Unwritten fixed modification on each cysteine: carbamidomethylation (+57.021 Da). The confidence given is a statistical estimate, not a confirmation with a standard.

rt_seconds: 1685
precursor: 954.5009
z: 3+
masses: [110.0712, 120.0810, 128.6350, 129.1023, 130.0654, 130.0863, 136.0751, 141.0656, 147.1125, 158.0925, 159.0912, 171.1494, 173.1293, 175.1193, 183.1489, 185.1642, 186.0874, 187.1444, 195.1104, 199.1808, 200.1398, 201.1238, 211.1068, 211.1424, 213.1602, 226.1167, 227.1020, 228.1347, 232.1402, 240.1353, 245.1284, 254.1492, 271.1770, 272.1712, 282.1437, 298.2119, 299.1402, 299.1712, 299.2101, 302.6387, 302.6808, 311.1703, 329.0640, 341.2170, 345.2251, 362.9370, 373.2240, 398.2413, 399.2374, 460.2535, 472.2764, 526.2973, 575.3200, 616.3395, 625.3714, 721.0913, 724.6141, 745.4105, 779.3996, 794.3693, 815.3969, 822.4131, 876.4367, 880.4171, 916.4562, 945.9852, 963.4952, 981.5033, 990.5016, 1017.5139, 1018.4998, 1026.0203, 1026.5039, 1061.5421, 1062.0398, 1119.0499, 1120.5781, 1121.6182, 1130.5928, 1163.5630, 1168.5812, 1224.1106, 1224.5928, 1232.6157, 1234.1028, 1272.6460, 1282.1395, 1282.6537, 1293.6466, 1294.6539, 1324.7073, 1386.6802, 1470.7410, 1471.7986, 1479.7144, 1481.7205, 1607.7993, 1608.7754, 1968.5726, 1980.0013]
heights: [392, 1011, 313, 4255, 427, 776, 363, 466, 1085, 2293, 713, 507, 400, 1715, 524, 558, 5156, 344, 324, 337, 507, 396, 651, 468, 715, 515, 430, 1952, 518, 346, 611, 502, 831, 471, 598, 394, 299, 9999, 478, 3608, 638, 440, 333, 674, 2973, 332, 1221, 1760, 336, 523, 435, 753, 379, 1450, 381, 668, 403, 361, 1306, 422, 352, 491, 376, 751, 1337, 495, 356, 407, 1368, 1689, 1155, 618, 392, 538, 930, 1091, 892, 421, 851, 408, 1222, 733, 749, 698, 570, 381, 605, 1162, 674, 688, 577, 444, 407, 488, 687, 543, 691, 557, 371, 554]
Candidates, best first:
1. NAIVQVDAAPFKQWYLTHYGVDIGR	0.99
Mods: none | Chemical formula: C133H197N35O36 | Theoretical neutral mass: 2860.4660 Da | Cleavages seen: 20 of 24 | Measured neutral mass: 2860.481 Da | Residues whose order the peaks leave open: N1-A2, P10-K12, G20-V21
Ion assignments:
ion	m/z
y1	175.12
y2	232.14
y3	345.23
y4	460.25
y6	616.34
y7	779.40
y8	916.46
y9	1017.51
y10	1130.59
y11	1293.65
y12	1479.71
y13	1607.80
y16	1980.00
y16^2+	990.50
y17^2+	1026.02
y18^2+	1061.54
y19^2+	1119.05
y20^2+	1168.58
y21^2+	1232.62
y22^2+	1282.14
b2	186.09
b3	299.17
b4	398.24
b5	526.30
b6	625.37
y16-18^2+	981.50
y21-17^2+	1224.11
b3-17	282.14
a2	158.09
a3	271.18
internal-IV-28	185.16
internal-VQ-28	200.14
internal-IV	213.16
internal-VQ	228.13
internal-AAP	240.14
internal-PF	245.13
internal-IVQ	341.22
internal-PFK	373.22
immonium H	110.07
immonium F	120.08
immonium Y	136.08
immonium W	159.09
y18^2+ M+1	1062.04
y11 M+1	1294.65

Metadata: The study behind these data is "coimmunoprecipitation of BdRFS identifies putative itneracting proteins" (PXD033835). Derived from Brachypodium distachyon. The peptides come from proteins digested with trypsin. These are HCD spectra acquired on Q Exactive HF.